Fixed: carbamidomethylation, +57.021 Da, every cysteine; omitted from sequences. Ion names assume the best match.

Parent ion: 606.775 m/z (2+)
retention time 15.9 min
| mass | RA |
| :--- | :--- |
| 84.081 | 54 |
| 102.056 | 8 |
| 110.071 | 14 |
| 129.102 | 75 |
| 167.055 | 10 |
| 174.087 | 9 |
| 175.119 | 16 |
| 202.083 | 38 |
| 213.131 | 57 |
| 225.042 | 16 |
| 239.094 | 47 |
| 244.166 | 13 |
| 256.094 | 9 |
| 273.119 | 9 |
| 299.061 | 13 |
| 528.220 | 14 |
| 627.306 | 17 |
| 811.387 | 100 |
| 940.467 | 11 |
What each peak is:
| m/z | ion |
|---|---|
| 175.119 | y1 +R |
| 627.306 | y5 |
| 811.387 | y7 +PS |
| 202.083 | b2 +NS |
| 273.119 | b3 +A |
| 256.094 | b3-17 |
| 174.087 | a2 |
| 102.056 | Imm-E |
| 110.071 | Imm-H |
Putative IDs:
* NSAEPSPSMHR | 99%
Share of listed intensity explained: 42%; Bonds covered: 5 of 10; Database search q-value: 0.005; Protein: Uncharacterized protein (DPMN_170684, A0A9D4IBR5); Location: 104-114; Observed mass: 1211.535 Da; Residues the ladder does not order: N1-S2, P5-S6, P7-H10

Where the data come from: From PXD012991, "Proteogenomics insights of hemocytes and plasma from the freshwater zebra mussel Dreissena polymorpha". Sample origin: Dreissena polymorpha. The protease here was trypsin. Spectra were acquired on Q Exactive.